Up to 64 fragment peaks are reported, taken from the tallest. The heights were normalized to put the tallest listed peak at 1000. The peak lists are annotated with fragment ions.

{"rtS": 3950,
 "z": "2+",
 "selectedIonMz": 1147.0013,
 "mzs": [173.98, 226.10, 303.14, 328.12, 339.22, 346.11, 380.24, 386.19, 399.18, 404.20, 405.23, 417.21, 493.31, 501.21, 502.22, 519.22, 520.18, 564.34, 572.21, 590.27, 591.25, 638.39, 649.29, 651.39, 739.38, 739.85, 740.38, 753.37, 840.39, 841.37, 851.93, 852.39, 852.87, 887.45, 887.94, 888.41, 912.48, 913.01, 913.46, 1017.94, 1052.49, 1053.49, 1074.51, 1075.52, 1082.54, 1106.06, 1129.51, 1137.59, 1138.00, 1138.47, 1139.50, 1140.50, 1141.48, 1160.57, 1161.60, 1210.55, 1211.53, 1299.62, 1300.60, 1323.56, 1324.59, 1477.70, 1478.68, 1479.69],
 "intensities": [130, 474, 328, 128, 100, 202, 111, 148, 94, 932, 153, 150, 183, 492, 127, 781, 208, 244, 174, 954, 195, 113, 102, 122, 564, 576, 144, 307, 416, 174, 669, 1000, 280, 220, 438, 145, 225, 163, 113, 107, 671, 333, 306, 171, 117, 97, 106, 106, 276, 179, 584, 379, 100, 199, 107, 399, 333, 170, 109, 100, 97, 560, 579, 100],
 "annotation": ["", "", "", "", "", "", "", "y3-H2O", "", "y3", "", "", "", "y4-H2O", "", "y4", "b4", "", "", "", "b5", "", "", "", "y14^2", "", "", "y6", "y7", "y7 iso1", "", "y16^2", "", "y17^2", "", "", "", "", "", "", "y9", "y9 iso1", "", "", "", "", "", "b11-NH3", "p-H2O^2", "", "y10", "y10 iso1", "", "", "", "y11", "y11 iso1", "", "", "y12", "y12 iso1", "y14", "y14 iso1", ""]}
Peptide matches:
#1 (+43.01)-METDAPQPGLASPDSPHDPC(+57.02)K (confidence 70%)
#2 something unlisted (confidence 30%)
Neutral mass: 2291.988 Da

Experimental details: This one is from Homo sapiens. The digesting enzyme was trypsin. The measurements used Orbitrap Fusion Lumos as the mass spectrometer and HCD for fragmentation. Expect fragment mass errors of up to 0.5 m/z.